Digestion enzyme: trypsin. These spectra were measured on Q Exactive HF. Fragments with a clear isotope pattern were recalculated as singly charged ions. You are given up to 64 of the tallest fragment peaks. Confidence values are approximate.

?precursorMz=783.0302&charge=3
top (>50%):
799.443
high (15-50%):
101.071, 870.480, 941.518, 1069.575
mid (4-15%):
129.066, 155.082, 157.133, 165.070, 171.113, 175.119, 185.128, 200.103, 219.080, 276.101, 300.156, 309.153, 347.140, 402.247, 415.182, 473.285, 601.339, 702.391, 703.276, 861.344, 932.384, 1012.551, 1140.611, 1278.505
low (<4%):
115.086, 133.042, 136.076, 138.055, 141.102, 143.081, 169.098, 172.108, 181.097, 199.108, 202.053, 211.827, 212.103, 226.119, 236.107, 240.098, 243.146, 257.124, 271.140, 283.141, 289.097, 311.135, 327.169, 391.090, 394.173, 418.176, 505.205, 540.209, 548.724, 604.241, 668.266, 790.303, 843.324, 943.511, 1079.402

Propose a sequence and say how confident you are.
LADDC[Carbamidomethyl]QSAAM[Oxidation]QAGAAAPTQAGGLR (99%)

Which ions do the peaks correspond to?
101.071	imm Q
115.086	int(AA-CO)
129.066	int(AG)
133.042	imm C(cam)
141.102	int(AP-CO)
143.081	int(AA)
157.133	a2
169.098	int(AP)
171.113	int(GL)
172.108	int(QA-CO)
175.119	y1
181.097	int(PT-H2O)
185.128	b2
199.108	int(PT)
200.103	int(QA)
219.080	int(AM[Oxidation])
257.124	int(QAG)
271.140	int(AGAA)
276.101	int(M[Oxidation]Q)
289.097	int(C[Carbamidomethyl]Q)
300.156	b3
309.153	int(PTQ-H2O)
327.169	int(PTQ)
347.140	int(AM[Oxidation]Q)
391.090	int(DDC[Carbamidomethyl])
402.247	y4
415.182	b4
418.176	int(AAM[Oxidation]Q)
473.285	y5
601.339	y6
702.391	y7
703.276	b6
790.303	b7
799.443	y8
843.324	b8-H2O
861.344	b8
870.480	y9
932.384	b9
941.518	y10
1012.551	y11
1069.575	y12
1079.402	b10
1140.611	y13
1278.505	b12